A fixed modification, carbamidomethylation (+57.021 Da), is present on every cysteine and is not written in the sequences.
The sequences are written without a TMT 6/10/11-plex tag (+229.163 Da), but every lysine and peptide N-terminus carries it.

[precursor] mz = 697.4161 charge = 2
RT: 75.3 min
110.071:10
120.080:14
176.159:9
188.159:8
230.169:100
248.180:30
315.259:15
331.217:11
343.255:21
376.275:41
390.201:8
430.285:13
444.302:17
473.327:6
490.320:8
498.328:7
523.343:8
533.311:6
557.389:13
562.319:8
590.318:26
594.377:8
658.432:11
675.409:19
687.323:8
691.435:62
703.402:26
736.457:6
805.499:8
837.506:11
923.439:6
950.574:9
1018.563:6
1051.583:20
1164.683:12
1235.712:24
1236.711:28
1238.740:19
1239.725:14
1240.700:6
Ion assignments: 120.080 immonium F, 230.169 cleaved tag, 315.259 a1, 343.255 b1, 376.275 y1, 430.285 b2, 523.343 y2, 562.319 a3, 590.318 b3, 594.377 y3, 675.409 a4, 691.435 y4, 703.402 b4, 1018.563 b7, 1051.583 y7
Candidate sequences:
#1 LSCLPAFK | almost certain
Theoretical neutral mass: 1392.8205 Da | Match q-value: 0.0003 | Precursor neutral mass: 1392.818 Da
Another precursor seems to contribute: TLITFVNK, 2+, precursor 697.44. Ions: 444.302 b2, 490.320 y2, 557.389 b3, 658.432 b4, 736.457 y4, 805.499 b5, 837.506 y5

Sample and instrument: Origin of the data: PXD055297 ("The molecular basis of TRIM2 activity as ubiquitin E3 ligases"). The study's record names Homo sapiens and Mus musculus. Proteins were proteolysed with trypsin. The method of fragmentation was HCD.